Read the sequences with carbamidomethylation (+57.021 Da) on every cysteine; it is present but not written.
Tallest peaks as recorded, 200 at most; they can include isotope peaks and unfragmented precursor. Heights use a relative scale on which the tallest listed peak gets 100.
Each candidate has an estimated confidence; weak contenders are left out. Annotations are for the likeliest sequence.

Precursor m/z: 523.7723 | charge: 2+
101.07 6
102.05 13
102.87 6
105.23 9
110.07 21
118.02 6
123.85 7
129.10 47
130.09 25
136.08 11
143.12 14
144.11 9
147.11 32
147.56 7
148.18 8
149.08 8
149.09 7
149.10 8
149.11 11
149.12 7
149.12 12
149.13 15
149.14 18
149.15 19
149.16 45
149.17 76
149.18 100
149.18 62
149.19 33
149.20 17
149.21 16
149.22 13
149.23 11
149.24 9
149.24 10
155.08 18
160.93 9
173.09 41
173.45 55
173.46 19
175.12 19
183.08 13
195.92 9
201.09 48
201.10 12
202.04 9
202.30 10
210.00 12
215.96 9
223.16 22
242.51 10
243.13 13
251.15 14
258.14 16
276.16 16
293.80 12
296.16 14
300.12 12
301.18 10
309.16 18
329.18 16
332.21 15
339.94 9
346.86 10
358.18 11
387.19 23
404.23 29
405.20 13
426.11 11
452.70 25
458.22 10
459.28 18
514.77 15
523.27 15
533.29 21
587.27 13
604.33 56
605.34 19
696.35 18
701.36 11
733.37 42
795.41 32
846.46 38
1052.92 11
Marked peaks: a1 (102.05), y1-H2O (129.10), y1-NH3 (130.09), y1 (147.11), a2 (173.09), b2-H2O (183.08), b2 (201.09), y2-H2O (258.14), y2 (276.16), b3-H2O (296.16), int. EAK (329.18), y6-H2O 2+ (358.18), y3-H2O (387.19), y3 (405.20), int. EAKE (458.22), parent-H2O 2+ (514.77), y4 (533.29), y5 (604.33), y5 iso1 (605.34), y6 (733.37), y7 (846.46)
Candidate: EALEAKEEK
P(correct): 99%
PTMs: none
Elemental formula: C44H75N11O18
Error: +0.9 ppm
Cleavages seen: 7 of 8
Source protein: Lipoprotein (HMPREF0397_0096, D5RA61)
Position in protein: 240-248

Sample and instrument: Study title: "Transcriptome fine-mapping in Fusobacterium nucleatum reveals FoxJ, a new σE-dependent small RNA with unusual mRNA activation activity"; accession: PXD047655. The biological source of the sample is Fusobacterium nucleatum subsp. nucleatum ATCC 23726. Conditions of this sample: strain: ATCC 23726; material: cells; genome: NZ_CP028109.1. Enzymatic digestion was performed using trypsin. Instrument = Orbitrap Fusion; fragmentation = HCD.